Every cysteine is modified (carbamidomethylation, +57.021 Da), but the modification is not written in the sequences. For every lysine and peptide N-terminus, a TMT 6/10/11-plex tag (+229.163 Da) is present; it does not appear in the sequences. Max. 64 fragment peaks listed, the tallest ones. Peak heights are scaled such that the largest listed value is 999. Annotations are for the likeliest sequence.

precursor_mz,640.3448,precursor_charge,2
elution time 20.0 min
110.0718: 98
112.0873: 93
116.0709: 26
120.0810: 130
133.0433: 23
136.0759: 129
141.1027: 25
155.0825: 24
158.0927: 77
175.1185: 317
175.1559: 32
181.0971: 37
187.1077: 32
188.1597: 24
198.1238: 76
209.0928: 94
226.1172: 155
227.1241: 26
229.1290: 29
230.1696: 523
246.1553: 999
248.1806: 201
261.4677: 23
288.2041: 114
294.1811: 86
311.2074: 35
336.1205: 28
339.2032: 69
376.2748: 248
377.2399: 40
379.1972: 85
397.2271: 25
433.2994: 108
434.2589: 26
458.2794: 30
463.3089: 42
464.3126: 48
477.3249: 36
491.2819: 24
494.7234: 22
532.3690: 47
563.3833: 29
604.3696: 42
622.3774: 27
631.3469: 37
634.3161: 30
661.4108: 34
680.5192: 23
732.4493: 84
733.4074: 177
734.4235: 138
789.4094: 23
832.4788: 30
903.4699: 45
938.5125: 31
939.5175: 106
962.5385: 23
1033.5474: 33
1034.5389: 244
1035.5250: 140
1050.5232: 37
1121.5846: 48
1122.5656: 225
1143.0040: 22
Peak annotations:
  112.0873 imm(R-NH3)
  120.0810 imm(F)
  158.0927 y1-NH3
  175.1185 y1
  229.1290 y2-NH3
  230.1696 tag ion
  246.1553 y2
  377.2399 b1
  434.2589 b2
  491.2819 b3
  604.3696 b4
  631.3469 prec-H2O^2
  733.4074 b5
  789.4094 y7
  832.4788 b6
  1034.5389 b8
Candidate: FGGLEVSDAR (almost certain)
Elemental formula: C53[13C]4H91N14[15N]O18
Monoisotopic mass: 1278.6771 Da
Precursor error: -1.6 ppm
Bond coverage: 8 of 9
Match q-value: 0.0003
Precursor neutral mass: 1278.675 Da

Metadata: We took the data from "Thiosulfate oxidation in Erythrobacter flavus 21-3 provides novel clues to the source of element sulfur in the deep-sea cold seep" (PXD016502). The sample analysed here came from Qipengyuania flava. Proteolysis was carried out with trypsin. Which instrument and fragmentation? Q Exactive Plus and HCD.